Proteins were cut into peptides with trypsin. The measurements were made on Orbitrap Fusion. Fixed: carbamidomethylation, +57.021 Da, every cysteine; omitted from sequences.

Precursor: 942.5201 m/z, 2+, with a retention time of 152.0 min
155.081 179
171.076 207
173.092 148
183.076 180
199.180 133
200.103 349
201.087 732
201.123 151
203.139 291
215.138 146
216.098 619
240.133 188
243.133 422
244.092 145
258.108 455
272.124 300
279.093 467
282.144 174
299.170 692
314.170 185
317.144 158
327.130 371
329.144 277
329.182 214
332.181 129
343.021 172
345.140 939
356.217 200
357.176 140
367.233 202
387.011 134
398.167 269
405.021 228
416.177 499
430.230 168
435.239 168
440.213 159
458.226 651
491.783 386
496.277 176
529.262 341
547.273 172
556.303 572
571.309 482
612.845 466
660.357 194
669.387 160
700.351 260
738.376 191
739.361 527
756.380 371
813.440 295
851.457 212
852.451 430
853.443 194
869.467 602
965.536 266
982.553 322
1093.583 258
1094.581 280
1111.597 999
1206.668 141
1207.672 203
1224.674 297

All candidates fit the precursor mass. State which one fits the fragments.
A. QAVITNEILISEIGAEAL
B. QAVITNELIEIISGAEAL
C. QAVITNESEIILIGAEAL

Best fit: B

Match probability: 99%
Fragment ions: 203.139: y2 | 332.181: y3 | 547.273: y6 | 660.357: y7 | 200.103: b2 | 299.170: b3 | 756.380: b7 | 869.467: b8 | 982.553: b9 | 1111.597: b10 | 1224.674: b11 | 314.170: y3-H2O | 529.262: y6-H2O | 183.076: b2-NH3 | 282.144: b3-NH3 | 496.277: b5-NH3 | 738.376: b7-H2O | 739.361: b7-NH3 | 851.457: b8-H2O | 852.451: b8-NH3 | 965.536: b9-NH3 | 1093.583: b10-H2O | 1094.581: b10-NH3 | 1206.668: b11-H2O | 1207.672: b11-NH3 | 216.098: internal-SGA | 258.108: internal-GAE | 272.124: internal-AEA | 327.130: internal-TNE-H2O | 329.144: internal-GAEA | 329.182: internal-ITN | 345.140: internal-TNE | 356.217: internal-ELI | 357.176: internal-NEL | 458.226: internal-ITNE